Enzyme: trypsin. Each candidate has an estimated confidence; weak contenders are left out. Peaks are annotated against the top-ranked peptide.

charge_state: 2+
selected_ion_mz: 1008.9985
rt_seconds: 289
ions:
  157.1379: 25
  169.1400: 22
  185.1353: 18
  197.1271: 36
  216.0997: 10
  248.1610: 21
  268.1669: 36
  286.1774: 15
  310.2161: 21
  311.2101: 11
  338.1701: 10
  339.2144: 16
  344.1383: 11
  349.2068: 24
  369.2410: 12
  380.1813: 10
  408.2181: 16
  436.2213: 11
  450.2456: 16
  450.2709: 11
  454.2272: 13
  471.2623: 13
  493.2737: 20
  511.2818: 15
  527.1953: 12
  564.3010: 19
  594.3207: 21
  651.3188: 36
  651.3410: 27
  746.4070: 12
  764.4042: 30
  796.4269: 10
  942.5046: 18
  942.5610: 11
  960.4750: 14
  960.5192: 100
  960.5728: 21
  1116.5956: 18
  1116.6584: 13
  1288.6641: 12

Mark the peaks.
- 248.1610: y2
- 349.2068: y3
- 450.2456: y4
- 564.3010: y5
- 651.3410: y6
- 764.4042: y7
- 960.5192: y9
- 1116.5956: y11
- 1288.6641: y13
- 185.1353: b2
- 286.1774: b3
- 471.2623: b5
- 746.4070: y7-H2O
- 942.5046: y9-H2O
- 268.1669: b3-H2O
- 339.2144: b4-H2O
- 454.2272: b5-NH3
- 157.1379: a2
- 197.1271: internal VP
- 216.0997: internal NT
- 310.2161: internal PVL
- 511.2818: internal PVLSN

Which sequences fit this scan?
ALTANGSNGDGVPVLSNTTTK (99%)